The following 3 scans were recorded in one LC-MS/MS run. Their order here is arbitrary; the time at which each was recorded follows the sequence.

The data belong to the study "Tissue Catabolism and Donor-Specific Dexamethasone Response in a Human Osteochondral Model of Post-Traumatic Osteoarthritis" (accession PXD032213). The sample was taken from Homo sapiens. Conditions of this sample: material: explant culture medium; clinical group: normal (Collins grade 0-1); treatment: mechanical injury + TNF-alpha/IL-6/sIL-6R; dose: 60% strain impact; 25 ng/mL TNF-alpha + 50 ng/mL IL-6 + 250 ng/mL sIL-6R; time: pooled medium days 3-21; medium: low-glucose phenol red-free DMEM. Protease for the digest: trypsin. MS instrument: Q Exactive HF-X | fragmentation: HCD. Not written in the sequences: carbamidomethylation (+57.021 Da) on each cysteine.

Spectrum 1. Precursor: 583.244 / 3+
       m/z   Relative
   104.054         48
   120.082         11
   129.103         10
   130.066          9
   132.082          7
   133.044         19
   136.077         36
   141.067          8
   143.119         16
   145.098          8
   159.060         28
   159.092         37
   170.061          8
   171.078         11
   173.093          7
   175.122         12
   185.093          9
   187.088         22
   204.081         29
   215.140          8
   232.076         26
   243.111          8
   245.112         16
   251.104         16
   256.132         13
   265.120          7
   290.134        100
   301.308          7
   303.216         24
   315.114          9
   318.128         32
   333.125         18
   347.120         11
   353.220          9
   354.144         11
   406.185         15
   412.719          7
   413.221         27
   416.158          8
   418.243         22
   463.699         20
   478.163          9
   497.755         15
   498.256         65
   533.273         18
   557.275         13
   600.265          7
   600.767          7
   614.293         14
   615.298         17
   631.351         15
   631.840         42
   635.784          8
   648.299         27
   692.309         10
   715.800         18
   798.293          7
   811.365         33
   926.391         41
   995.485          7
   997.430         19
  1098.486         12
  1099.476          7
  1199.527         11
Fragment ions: {"a2": 290.134, "imm M": 104.054, "y7": 926.391, "imm W": 159.092, "imm Y": 136.077, "y6": 811.365, "b2": 318.128, "int. CA-28": 204.081, "y5": 648.299, "int. CA": 232.076, "y2": 303.216, "y3": 418.243, "y7^2": 463.699, "y8": 997.430, "imm C(cam)": 133.044, "y12^2": 715.800, "y4": 533.273, "int. CAT": 333.125, "y6^2": 406.185, "y9": 1098.486, "y10": 1199.527, "int. WC": 347.120, "y1-18": 129.103, "int. CAT-18": 315.114, "b3": 478.163, "int. AT-28": 145.098, "y11^2": 635.784, "y10^2 M+1": 600.767, "int. AT": 173.093, "y10^2": 600.265}
Call: MWCATTAN[Deamidated]YDDDRK (prob. 99%)
RT: 21.0 min

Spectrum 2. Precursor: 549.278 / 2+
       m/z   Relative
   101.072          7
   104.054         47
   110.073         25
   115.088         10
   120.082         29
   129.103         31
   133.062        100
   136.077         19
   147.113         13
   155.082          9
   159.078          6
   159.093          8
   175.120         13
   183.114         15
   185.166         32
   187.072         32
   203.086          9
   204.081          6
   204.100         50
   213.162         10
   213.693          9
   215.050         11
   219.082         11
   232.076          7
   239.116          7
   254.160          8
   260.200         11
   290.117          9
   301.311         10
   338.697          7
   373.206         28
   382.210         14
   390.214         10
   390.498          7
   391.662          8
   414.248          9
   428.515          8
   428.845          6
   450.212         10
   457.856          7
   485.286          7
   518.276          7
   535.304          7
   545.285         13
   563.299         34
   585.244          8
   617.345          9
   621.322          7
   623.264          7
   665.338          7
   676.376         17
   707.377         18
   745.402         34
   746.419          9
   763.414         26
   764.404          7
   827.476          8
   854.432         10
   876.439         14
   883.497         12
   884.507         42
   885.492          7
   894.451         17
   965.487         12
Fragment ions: {"y1": 133.062, "y2": 204.100, "imm M": 104.054, "b8-18": 745.402, "b6": 563.299, "y2-17": 187.072, "b8-18^2": 373.206, "b8": 763.414, "imm H": 110.073, "b9": 894.451, "b7": 676.376, "b9-18": 876.439, "b8^2": 382.210, "b6-18": 545.285, "b10": 965.487, "int. SM": 219.082, "b5": 450.212, "int. SMA": 290.117, "int. MA": 203.086, "int. GP": 155.082, "a6": 535.304, "b2": 239.116, "b7^2": 338.697, "int. TG": 159.078}
Call: HTGPGILSMAN (prob. 98%)
RT: 26.5 min

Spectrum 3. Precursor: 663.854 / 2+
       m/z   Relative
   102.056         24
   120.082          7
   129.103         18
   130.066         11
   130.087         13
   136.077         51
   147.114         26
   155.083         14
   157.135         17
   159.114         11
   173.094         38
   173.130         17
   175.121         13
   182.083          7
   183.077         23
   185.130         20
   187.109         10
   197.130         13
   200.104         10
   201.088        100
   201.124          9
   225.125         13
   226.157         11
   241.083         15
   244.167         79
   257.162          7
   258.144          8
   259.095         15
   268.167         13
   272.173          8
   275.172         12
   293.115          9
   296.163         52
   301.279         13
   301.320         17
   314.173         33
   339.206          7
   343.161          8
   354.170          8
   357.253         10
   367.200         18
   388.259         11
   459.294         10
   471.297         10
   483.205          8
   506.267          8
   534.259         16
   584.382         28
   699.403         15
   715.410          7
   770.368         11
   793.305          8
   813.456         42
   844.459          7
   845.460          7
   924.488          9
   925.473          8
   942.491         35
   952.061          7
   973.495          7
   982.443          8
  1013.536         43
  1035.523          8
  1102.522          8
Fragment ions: {"b2": 201.088, "y2": 244.167, "b3-18": 296.163, "y9": 1013.536, "y7": 813.456, "a2": 173.094, "y8": 942.491, "b3": 314.173, "y5": 584.382, "y1": 147.114, "a1": 102.056, "b2-18": 183.077, "int. AL": 185.130, "b4-18": 367.200, "y1-18": 129.103, "int. AL-28": 157.135, "y6": 699.403, "y1-17": 130.087, "y2-18": 226.157, "y3": 357.253, "y4": 471.297, "y8-18": 924.488, "y8-17": 925.473, "int. NN[Deamidated]L": 343.161}
Call: EALAENN[Deamidated]LNLPK (prob. 95%)
RT: 28.9 min